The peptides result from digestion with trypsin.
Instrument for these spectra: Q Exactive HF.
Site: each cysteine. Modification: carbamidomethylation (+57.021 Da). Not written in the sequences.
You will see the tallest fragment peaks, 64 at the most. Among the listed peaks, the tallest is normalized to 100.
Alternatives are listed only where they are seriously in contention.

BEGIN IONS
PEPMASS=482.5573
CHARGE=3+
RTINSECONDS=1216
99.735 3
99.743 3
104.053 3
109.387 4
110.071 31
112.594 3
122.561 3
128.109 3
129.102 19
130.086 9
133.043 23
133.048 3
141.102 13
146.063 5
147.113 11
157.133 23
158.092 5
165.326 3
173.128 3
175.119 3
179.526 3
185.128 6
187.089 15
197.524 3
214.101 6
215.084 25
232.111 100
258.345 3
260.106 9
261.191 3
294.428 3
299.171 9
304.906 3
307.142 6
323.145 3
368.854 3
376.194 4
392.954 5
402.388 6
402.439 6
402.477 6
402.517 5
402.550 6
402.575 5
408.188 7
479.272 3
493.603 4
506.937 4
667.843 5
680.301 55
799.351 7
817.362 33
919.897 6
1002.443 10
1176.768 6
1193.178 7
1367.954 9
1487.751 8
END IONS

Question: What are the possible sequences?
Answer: CVAINAHGQSTCK (prob. 99%)

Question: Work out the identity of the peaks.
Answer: imm H 110.071 | y1-H2O+ 129.102 | y1-NH3+ 130.086 | a1+ 133.043 | y1+ 147.113 | int. AI-CO 157.133 | int. AI 185.128 | a2+ 232.111 | b2+ 260.106 | int. AIN 299.171 | y2+ 307.142 | int. NAH 323.145 | y3+ 408.188 | y6+ 680.301 | y7-H2O+ 799.351 | y7+ 817.362 | y9+ 1002.443

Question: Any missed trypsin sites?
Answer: No site was missed.

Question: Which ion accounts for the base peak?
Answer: m/z 232.111 is labelled a2+, which refers to the first 2 residues (CV), charge 1+, minus CO.

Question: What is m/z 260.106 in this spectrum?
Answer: m/z 260.106 is labelled b2+, which refers to the first 2 residues (CV), charge 1+.